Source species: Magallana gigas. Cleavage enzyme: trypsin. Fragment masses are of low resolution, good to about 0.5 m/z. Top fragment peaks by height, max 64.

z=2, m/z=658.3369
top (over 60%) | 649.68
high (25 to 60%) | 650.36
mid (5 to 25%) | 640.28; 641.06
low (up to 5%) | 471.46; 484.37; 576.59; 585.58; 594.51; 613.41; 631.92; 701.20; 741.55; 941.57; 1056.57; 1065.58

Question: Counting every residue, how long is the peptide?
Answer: 11 residues in total.

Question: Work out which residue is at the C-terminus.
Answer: K (lysine).

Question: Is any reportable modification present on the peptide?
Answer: No, none.

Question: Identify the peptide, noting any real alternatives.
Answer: QMDSLKEHLSK (99%)

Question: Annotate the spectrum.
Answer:
484.37  y4
649.68  p-18^2
1065.58  b9-17

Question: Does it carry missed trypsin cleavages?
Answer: 1, located after K6.

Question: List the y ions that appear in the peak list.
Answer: y4.

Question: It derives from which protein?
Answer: 2-oxoisovalerate dehydrogenase subunit alpha (A0A8W8HNG8), residues 409 to 419 (shared; other genes: 2).